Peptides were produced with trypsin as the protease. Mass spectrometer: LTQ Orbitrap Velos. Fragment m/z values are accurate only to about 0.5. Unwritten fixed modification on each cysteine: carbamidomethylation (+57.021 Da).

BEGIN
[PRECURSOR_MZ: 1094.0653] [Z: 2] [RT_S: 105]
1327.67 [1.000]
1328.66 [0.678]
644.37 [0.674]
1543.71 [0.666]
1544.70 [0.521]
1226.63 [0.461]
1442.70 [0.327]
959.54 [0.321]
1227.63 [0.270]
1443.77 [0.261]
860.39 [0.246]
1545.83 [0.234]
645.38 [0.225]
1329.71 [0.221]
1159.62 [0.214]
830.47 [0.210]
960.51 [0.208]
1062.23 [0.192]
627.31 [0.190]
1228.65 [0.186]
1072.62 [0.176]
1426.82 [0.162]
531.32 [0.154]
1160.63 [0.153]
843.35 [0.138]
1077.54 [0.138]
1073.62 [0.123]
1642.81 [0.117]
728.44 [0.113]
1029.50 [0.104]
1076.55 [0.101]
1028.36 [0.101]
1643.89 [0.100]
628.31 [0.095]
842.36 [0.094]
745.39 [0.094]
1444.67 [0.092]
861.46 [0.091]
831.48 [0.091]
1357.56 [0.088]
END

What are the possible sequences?
GLM(+15.99)LNVTDPASIESVLENIR 0.99

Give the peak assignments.
mz,ion
531.32,y4
830.47,y7
959.54,y8
1072.62,y9
1159.62,y10
1327.67,y12
1442.70,y13
1642.81,y15
745.39,b7
860.39,b8
1028.36,b10
1228.65,b12
1357.56,b13
728.44,b7-NH3
842.36,b8-H2O
843.35,b8-NH3
627.31,b6-NH3 or y5-NH3
644.37,y5 or b6
1543.71,y14 or b15
831.48,y7 M+1
861.46,b8 M+1
960.51,y8 M+1
1073.62,y9 M+1
1160.63,y10 M+1
1328.66,y12 M+1
1443.77,y13 M+1
1643.89,y15 M+1